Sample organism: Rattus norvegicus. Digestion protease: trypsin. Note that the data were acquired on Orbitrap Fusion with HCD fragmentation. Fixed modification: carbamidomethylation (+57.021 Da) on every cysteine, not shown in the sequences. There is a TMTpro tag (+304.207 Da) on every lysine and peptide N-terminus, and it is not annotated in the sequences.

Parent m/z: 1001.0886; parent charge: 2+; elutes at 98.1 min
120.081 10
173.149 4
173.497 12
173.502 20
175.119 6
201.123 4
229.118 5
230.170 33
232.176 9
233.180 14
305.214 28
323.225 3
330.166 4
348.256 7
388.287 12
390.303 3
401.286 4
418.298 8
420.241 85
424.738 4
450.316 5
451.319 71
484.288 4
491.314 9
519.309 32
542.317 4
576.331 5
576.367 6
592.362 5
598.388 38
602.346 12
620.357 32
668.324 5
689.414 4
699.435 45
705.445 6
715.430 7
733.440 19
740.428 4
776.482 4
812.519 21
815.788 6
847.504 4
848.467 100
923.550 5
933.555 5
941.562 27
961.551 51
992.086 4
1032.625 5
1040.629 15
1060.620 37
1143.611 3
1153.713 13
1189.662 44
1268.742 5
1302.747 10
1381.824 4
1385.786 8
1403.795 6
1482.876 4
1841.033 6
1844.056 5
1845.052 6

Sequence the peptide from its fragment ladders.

Taking the precursor at m/z 1001.0886 with its charge of 2+, we get a neutral mass of 2000.163 Da.

Series: y; read from: C-terminus; start: water plus a proton (19.018):
y1 451.319: +432.301 = K(+304.21)
y2 598.388: +147.069 = F
y3 699.435: +101.047 = T
y4 812.519: +113.084 = L/I
y5 941.562: +129.043 = E
y6 1040.629: +99.067 = V
y7 1153.713: +113.084 = L/I
y8 1268.742: +115.029 = D
y9 1381.824: +113.082 = L/I
y10 1482.876: +101.052 = T
From the end of the y ladder to the whole peptide (MH+): 518.29 = perhaps D + V, after taking off the terminal +304.21 (order unknown)

b-ion series, N-terminus onward, starting at 1.007 (a proton):
b1 420.241: +419.234 = D with the terminal +304.21
b2 519.309: +99.068 = V
b3 620.357: +101.048 = T
b4 733.440: +113.083 = L/I
b5 848.467: +115.027 = D
b6 961.551: +113.084 = L/I
b7 1060.620: +99.069 = V
b8 1189.662: +129.042 = E
b9 1302.747: +113.085 = L/I
b10 1403.795: +101.048 = T
The last b ion falls 579.36 short of MH+ minus water, which corresponds to perhaps F + K(+304.21) (order unknown)

The matched peptide reads DVTLDLVELTFK and has a calculated mass of 2000.169 Da. Note that the steps do not separate L from I.

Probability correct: 0.99
What each peak is:
451.32: y1+
598.39: y2+
699.44: y3+
812.52: y4+
941.56: y5+
1040.63: y6+
1153.71: y7+
1268.74: y8+
1381.82: y9+
1482.88: y10+
420.24: b1+
519.31: b2+
620.36: b3+
733.44: b4+
848.47: b5+
961.55: b6+
1060.62: b7+
1189.66: b8+
1302.75: b9+
1403.80: b10+
923.55: y5-H2O+
602.35: b3-H2O+
715.43: b4-H2O+
1385.79: b10-H2O+
491.31: a2+
592.36: a3+
705.45: a4+
933.56: a6+
1032.63: a7+
992.09: precursor-H2O++
201.12: int. VT
229.12: int. LD
330.17: int. TLD
120.08: imm. F
305.21: whole tag